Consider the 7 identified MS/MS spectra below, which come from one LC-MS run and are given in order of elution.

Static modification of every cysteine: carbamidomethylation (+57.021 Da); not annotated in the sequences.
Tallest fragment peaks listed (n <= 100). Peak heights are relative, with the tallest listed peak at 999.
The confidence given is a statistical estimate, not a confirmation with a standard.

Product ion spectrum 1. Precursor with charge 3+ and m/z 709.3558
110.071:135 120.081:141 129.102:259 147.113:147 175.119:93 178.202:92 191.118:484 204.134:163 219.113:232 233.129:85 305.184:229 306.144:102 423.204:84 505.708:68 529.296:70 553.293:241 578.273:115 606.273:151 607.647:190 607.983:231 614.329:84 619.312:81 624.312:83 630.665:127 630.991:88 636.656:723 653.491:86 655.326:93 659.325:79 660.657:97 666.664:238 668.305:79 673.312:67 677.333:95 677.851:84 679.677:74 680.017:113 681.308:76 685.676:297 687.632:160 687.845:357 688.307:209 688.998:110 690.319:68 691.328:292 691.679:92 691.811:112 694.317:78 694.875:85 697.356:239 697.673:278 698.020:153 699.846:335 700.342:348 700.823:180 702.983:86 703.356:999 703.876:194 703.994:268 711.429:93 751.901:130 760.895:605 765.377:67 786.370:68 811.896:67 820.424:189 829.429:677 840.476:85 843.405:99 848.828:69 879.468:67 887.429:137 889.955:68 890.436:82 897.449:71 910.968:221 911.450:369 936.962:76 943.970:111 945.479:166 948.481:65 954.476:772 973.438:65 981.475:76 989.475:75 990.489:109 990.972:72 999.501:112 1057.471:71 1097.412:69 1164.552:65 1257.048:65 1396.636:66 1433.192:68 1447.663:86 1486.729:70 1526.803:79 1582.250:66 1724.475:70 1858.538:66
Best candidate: AFSYHNSLQTHERLHTGK (firm, 99%)
Molecular formula: C93H140N30O28 | Bond coverage: 12 of 17 | Observed mass: 2125.046 Da | Order not fixed by the main ion series: S7-H11, L14-H15
Peaks accounted for: imm. H = 110.07, imm. F = 120.08, y1-H2O = 129.10, y1 = 147.11, a2 = 191.12, y2 = 204.13, b2 = 219.11, y3 = 305.18, b3 = 306.14, a5 = 578.27, b5 = 606.27, y15^3+ = 607.65, y15^3+ isotope = 607.98, y16^3+ = 636.66, y17^3+ = 685.68, y12-H2O^2+ = 694.88, p-H2O^3+ = 703.36, y12^2+ = 703.88, y6 = 711.43, y13-H2O^2+ = 751.90, y13^2+ = 760.90, b13^2+ = 786.37, y14-H2O^2+ = 820.42, y14^2+ = 829.43, y7 = 840.48, y15^2+ = 910.97, b15^2+ = 911.45, y16-H2O^2+ = 945.48, y16^2+ = 954.48, b17-H2O^2+ = 981.48, b17^2+ = 990.49

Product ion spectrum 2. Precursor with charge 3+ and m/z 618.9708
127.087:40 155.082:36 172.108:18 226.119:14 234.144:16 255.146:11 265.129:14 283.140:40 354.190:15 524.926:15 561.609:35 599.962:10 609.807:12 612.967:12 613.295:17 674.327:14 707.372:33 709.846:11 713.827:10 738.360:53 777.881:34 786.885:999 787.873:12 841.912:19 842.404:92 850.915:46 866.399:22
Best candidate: GPQPGAERPEEPGATFSK (good, 90%)
Molecular formula: C80H123N23O28 | Bond coverage: 9 of 17 | Observed mass: 1853.891 Da | Order not fixed by the main ion series: R8-E11, P12-F16, S17-K18
Peaks accounted for: a2 = 127.09, b2 = 155.08, int. PQ = 226.12, y2 = 234.14, a3 = 255.15, b3-H2O = 265.13, b3 = 283.14, y7^2+ = 354.19, y15^3+ = 524.93, y17^3+ = 599.96, y11^2+ = 609.81, p-H2O^3+ = 612.97, p-NH3^3+ = 613.30, y12^2+ = 674.33, y7 = 707.37, y13^2+ = 709.85, y14^2+ = 738.36, y15-H2O^2+ = 777.88, y15^2+ = 786.89, y16-H2O^2+ = 841.91, y16-NH3^2+ = 842.40, y16^2+ = 850.92

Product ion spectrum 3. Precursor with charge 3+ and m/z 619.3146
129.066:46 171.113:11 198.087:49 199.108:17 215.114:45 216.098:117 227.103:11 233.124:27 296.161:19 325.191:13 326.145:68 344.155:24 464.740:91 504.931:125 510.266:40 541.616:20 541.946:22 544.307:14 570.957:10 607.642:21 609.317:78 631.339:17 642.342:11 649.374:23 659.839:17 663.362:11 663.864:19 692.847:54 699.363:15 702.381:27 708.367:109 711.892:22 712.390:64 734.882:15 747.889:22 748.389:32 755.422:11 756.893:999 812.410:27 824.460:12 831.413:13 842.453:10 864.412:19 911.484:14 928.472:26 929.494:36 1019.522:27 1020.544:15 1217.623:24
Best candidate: GASQPPTPTPASDAFQRK (good, 90%)
Molecular formula: C80H126N24O27 | Bond coverage: 8 of 17 | Observed mass: 1854.922 Da | Order not fixed by the main ion series: G1-A2, P8-T9, P10-D13, A14-K18
Peaks accounted for: b2 = 129.07, int. PT-CO = 171.11, b3-H2O = 198.09, int. PT = 199.11, b3 = 216.10, int. PPT = 296.16, y5^2+ = 325.19, b4-H2O = 326.15, b4 = 344.16, y9^2+ = 510.27, y11^2+ = 609.32, y5 = 649.37, y12^2+ = 659.84, y13-H2O^2+ = 699.36, y13^2+ = 708.37, y14-H2O^2+ = 747.89, y14-H2O^2+ isotope = 748.39, y14^2+ = 756.89, y15-NH3^2+ = 812.41, p^2+ = 928.47, y9 = 1019.52, y11 = 1217.62

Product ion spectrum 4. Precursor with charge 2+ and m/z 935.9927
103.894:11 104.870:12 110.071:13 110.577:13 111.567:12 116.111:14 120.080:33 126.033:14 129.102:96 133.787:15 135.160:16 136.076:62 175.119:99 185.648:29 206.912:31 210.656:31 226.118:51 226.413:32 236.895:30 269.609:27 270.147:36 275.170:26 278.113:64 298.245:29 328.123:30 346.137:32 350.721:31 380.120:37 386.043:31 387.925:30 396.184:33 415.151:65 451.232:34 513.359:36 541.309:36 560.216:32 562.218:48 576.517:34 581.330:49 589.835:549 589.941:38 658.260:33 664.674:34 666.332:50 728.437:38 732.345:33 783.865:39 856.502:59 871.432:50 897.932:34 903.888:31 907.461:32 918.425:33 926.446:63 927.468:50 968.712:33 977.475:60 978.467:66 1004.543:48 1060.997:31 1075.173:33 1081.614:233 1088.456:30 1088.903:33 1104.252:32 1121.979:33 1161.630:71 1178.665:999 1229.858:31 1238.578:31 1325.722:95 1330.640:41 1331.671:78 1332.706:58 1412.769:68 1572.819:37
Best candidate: ISSGNSFPPQQAGSPLKR (good, 90%)
Molecular formula: C81H131N25O26 | Bond coverage: 7 of 17 | Observed mass: 1869.971 Da | Order not fixed by the main ion series: I1-N5, P9-Q10, A12-K17
Peaks accounted for: imm. F = 120.08, y1 = 175.12, int. PQ = 226.12, b3-H2O = 270.15, int. SSGN = 346.14, int. PPQQ = 451.23, y10^2+ = 541.31, y11-NH3^2+ = 581.33, y11^2+ = 589.84, y7 = 728.44, y8 = 856.50, p-NH3^2+ = 927.47, y10 = 1081.61, y11-NH3 = 1161.63, y11 = 1178.67, y12 = 1325.72, y13 = 1412.77

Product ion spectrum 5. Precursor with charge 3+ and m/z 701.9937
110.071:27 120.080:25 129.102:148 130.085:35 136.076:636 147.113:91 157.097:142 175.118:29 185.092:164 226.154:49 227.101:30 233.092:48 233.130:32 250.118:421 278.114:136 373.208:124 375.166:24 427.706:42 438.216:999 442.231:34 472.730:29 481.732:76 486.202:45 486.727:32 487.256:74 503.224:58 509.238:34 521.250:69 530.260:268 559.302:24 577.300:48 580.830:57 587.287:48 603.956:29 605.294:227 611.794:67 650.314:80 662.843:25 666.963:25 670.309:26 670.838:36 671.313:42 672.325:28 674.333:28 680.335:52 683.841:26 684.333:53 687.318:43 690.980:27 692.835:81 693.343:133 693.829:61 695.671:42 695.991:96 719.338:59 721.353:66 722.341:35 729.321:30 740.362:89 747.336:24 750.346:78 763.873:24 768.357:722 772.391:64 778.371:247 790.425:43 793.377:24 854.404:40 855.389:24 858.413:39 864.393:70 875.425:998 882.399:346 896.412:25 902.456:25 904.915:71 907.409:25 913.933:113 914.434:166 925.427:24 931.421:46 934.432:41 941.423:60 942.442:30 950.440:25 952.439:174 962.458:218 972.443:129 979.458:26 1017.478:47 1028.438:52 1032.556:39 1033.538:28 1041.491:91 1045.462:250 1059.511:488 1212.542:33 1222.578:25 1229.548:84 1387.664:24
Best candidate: NYPKDTYYPSPGAYNPEK (firm, 99%)
Molecular formula: C97H134N22O31 | Bond coverage: 13 of 17 | Observed mass: 2102.959 Da | Order not fixed by the main ion series: N1-Y2, K4-T6, P16-E17
Peaks accounted for: y1-H2O = 129.10, y1-NH3 = 130.09, imm. Y = 136.08, y1 = 147.11, int. PS-CO = 157.10, int. PS = 185.09, int. PK = 226.15, int. PE = 227.10, a2 = 250.12, b2 = 278.11, y3 = 373.21, b3 = 375.17, y8^2+ = 438.22, int. PKDT = 442.23, y9-H2O^2+ = 472.73, y9^2+ = 481.73, y4 = 487.26, int. PGAYN = 503.22, y10-H2O^2+ = 521.25, y10^2+ = 530.26, int. PKDTY = 605.29, y11^2+ = 611.79, y5 = 650.31, p-H2O^3+ = 695.99, b6 = 719.34, y6 = 721.35, int. PKDTYY = 768.36, y7 = 778.37, a7 = 854.40, b7-H2O = 864.39, y8 = 875.43, b7 = 882.40, y16^2+ = 913.93, y16^2+ isotope = 914.43, y9 = 962.46, b8-NH3 = 1028.44, y10-H2O = 1041.49, b8 = 1045.46, y10 = 1059.51, y11 = 1222.58, b10 = 1229.55

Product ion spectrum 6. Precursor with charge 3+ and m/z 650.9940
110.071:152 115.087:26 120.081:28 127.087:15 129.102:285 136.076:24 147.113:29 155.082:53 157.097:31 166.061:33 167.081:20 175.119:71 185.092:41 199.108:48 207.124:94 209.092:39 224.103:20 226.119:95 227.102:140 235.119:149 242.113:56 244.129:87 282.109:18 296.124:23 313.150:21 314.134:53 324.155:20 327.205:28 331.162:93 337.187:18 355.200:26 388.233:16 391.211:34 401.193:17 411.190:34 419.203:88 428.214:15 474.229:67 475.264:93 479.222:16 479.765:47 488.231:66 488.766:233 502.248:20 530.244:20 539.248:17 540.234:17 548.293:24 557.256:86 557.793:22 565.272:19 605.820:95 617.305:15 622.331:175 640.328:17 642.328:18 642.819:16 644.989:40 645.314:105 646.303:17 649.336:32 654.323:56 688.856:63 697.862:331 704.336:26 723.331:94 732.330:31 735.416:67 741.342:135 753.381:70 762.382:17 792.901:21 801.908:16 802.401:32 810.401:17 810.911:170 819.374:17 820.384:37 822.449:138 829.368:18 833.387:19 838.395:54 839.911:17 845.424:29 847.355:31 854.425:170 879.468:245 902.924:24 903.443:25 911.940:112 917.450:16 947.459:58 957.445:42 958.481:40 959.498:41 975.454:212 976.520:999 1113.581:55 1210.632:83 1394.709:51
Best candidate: KDSPEPSPHPGSLFSNVR (firm, 99%)
Molecular formula: C85H131N25O28 | Bond coverage: 16 of 17 | Observed mass: 1949.960 Da | Order not fixed by the main ion series: N16-V17
Peaks accounted for: imm. H = 110.07, imm. F = 120.08, int. PG-CO = 127.09, int. PG = 155.08, int. SP-CO = 157.10, int. SP-H2O = 167.08, y1 = 175.12, int. SP = 185.09, int. PH-CO = 207.12, int. PGS-H2O = 224.10, b2-H2O = 226.12, b2-NH3 = 227.10, int. PH = 235.12, int. PGS = 242.11, b2 = 244.13, b3-H2O = 313.15, b3-NH3 = 314.13, int. PEP = 324.16, b3 = 331.16, int. PGSL = 355.20, y3 = 388.23, b4-NH3 = 411.19, int. PSPH = 419.20, b4 = 428.21, y4 = 475.26, b9-H2O^2+ = 479.22, b9^2+ = 488.23, y9^2+ = 488.77, b5-H2O = 539.25, b5-NH3 = 540.23, y10-H2O^2+ = 548.29, b5 = 557.26, b11^2+ = 565.27, y11^2+ = 605.82, y5 = 622.33, y12-H2O^2+ = 640.33, p-H2O^3+ = 644.99, p-NH3^3+ = 645.31, y12^2+ = 649.34, y13-H2O^2+ = 688.86, y13^2+ = 697.86, b7-H2O = 723.33, y6 = 735.42, b7 = 741.34, y14-H2O^2+ = 753.38, y14^2+ = 762.38, y15-H2O^2+ = 801.91, y15-NH3^2+ = 802.40, a8 = 810.40, y15^2+ = 810.91, b8-H2O = 820.38, y7 = 822.45, b8 = 838.40, y16-H2O^2+ = 845.42, y16^2+ = 854.43, y8 = 879.47, y17^2+ = 911.94, a9 = 947.46, b9-H2O = 957.45, y9-NH3 = 959.50, b9 = 975.45, y9 = 976.52, y10 = 1113.58, y11 = 1210.63, y13 = 1394.71

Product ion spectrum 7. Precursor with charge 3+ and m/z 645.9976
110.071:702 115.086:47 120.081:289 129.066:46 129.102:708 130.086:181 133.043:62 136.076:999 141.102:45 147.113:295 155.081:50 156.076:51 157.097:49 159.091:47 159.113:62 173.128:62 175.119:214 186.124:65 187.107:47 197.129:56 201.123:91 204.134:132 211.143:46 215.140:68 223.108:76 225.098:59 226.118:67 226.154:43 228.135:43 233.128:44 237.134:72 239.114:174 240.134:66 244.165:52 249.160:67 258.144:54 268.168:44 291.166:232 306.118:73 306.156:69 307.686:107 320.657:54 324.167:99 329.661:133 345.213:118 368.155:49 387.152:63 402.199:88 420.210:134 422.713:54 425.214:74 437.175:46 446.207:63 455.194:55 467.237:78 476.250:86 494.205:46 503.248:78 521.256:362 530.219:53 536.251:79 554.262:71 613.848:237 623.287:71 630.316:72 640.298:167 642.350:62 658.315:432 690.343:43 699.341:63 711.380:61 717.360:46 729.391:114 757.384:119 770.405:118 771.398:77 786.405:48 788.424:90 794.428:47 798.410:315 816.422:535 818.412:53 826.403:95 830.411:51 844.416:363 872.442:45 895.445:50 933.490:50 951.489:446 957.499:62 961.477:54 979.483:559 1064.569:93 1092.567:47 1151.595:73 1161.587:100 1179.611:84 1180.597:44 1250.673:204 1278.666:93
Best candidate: VGERSLSSYISVHTESGK (firm, 99%)
Molecular formula: C82H134N24O30 | Bond coverage: 13 of 17 | Observed mass: 1934.971 Da | Order not fixed by the main ion series: V1-G2, E3-L6
Peaks accounted for: imm. H = 110.07, a2 = 129.10, y1-NH3 = 130.09, imm. Y = 136.08, y1 = 147.11, b2 = 157.10, int. SL-CO = 173.13, y2-H2O = 186.12, y2-NH3 = 187.11, int. SL = 201.12, y2 = 204.13, int. VH = 237.13, int. HT = 239.11, a3 = 258.14, y3 = 291.17, int. SVH-H2O = 306.16, y6-H2O^2+ = 320.66, int. SVH = 324.17, y6^2+ = 329.66, int. HTE = 368.16, y4-H2O = 402.20, y4 = 420.21, y8^2+ = 422.71, b4-NH3 = 425.21, y5-H2O = 503.25, y5 = 521.26, y6-H2O = 640.30, b6 = 642.35, y6 = 658.32, b7-H2O = 711.38, b7 = 729.39, y7 = 757.38, a8 = 788.42, b8-H2O = 798.41, b8 = 816.42, y8-H2O = 826.40, y8 = 844.42, b17^2+ = 895.45, a9 = 951.49, y9 = 957.50, b9-H2O = 961.48, b9 = 979.48, a10 = 1064.57, b10 = 1092.57, b11-H2O = 1161.59, b11 = 1179.61, a12 = 1250.67, b12 = 1278.67

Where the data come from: Fragmentation = HCD. Source: synthetic peptides.